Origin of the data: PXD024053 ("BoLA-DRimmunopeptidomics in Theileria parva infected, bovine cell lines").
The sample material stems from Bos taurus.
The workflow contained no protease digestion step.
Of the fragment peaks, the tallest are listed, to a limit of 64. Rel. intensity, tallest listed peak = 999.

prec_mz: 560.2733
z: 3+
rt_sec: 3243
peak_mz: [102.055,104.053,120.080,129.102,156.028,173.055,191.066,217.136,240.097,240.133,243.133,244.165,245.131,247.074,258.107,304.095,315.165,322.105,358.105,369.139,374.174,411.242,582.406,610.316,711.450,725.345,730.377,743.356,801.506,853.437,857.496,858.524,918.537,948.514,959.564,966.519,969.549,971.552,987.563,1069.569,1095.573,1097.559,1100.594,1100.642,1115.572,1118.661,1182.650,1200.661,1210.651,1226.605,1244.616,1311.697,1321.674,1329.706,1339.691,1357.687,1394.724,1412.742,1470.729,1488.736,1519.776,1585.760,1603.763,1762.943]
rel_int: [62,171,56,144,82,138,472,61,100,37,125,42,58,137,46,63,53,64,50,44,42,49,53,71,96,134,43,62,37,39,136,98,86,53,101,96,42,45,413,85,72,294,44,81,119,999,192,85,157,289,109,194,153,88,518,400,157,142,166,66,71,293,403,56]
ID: EQEKIDKLMIEMDG [fairly high]
Modifications: none; Molecular formula: C70H119N17O26S2; Calculated mass: 1677.7954 Da; Backbone bonds with an ion: 6 of 13; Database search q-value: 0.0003; Protein match: Alpha-enolase (ENO1, Q9XSJ4); Neutral mass: 1677.798 Da; Residues whose order the peaks leave open: E1-Q2, E3-D6, K7-M9, I10-E11
Labelled peaks: {"a1": 102.055, "imm M": 104.053, "y2-H2O": 173.055, "y2": 191.066, "internal LM-CO": 217.136, "b2-H2O": 240.097, "internal IE": 243.133, "internal LM": 245.131, "internal MD": 247.074, "b2": 258.107, "y3-H2O": 304.095, "y3": 322.105, "b3-H2O": 369.139, "internal MIE": 374.174, "b5-H2O": 610.316, "b6-H2O": 725.345, "b6": 743.356, "b7-H2O": 853.437, "b8-H2O": 966.519, "b9-H2O": 1097.559, "b9": 1115.572, "b10-H2O": 1210.651, "a11": 1329.706, "b11-H2O": 1339.691, "b11": 1357.687, "b12-H2O": 1470.729, "b12": 1488.736, "b13-H2O": 1585.760, "b13": 1603.763}